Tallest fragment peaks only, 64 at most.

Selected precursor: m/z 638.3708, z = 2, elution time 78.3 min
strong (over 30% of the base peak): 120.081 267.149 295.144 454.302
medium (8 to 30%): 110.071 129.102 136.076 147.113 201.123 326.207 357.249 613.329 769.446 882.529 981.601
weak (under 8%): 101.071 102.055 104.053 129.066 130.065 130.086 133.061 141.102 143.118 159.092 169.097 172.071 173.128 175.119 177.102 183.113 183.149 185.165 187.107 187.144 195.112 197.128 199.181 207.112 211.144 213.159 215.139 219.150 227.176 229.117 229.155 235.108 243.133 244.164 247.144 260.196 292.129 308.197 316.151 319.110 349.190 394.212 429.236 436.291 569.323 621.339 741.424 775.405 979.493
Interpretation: FFVLSLDPPIK (confidence 99%)
Calculated mass: 1274.7275 Da
Explained intensity: 75%
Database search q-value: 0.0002
Taxon: Drosophila melanogaster
Annotation: y1 = 147.113; y2 = 260.196; y3 = 357.249; y4 = 454.302; y5 = 569.323; y7 = 769.446; y8 = 882.529; y9 = 981.601; b2 = 295.144; b3 = 394.212; y1-H2O = 129.102; y1-NH3 = 130.086; y4-H2O = 436.291; a2 = 267.149; internal-LS-CO = 173.128; internal-LS-H2O = 183.113; internal-PI-CO = 183.149; internal-VL-CO = 185.165; internal-PP = 195.112; internal-LS = 201.123; internal-PI = 211.144; internal-VL = 213.159; internal-FV-CO = 219.150; internal-LD = 229.117; internal-FV = 247.144; internal-PPI = 308.197; internal-SLD = 316.151; internal-LSLD = 429.236; F immonium = 120.081

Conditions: Material from Drosophila melanogaster was analysed. Digestion enzyme: trypsin. Measured on Q Exactive (HCD).